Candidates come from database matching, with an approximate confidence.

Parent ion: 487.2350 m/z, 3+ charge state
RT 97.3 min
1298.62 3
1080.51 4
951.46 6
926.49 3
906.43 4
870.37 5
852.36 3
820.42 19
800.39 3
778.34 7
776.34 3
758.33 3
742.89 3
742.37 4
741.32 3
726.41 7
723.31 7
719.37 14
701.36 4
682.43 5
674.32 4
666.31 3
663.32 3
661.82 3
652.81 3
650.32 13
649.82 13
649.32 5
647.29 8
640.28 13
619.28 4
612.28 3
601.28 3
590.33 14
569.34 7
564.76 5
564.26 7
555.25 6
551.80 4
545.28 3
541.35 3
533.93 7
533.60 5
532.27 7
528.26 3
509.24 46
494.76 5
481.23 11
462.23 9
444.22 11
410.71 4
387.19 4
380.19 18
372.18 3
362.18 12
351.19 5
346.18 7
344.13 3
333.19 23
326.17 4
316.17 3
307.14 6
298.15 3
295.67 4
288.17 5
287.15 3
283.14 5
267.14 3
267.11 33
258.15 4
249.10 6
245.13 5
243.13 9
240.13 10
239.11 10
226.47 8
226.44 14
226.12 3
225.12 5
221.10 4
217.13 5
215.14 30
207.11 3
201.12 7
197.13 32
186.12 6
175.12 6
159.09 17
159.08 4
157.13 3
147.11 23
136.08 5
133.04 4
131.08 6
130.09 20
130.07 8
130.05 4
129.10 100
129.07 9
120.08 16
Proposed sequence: HEIEMTEKEWK, 0.99
PTMs: none
Elemental formula: C64H98N16O21S
Precursor mass error: +1.3 ppm
Cleavages seen: 10 of 10
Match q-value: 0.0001
Order taken from the database: none
Peak annotations:
ion	m/z
y1-H2O	129.10
b4	509.24
b2	267.11
int. EI-CO	215.14
y1	147.11
y2	333.19
y1-NH3	130.09
y6	820.42
b3	380.19
immonium W	159.09
y5	719.37
y4	590.33
b5	640.28
b3-H2O	362.18
y3-H2O	444.22
parent-H2O^3	481.23
a2	239.11
int. EK-H2O	240.13
y3	462.23
int. EI	243.13
b9^2	564.26
b6-H2O	723.31
b9-H2O^2	555.25
b2-H2O	249.10
y7	951.46
b7	870.37
y5-H2O^2	351.19
int. EI-H2O	225.12
y8	1080.51
y6^2	410.71
int. EKE	387.19
y4^2	295.67
y5-H2O	701.36
int. EK	258.15
b7-H2O	852.36
y10-H2O^2	652.81
a5	612.28
y10^2	661.82
b6	741.32
y4-NH3^2	287.15
int. EIE	372.18
y2-NH3	316.17

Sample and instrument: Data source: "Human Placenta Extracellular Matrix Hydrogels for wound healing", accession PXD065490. This sample is of Homo sapiens origin. The sample: material: decellularized placental extracellular matrix. Proteolysis: trypsin. The mass spectrometer used for acquisition was Orbitrap Exploris 480.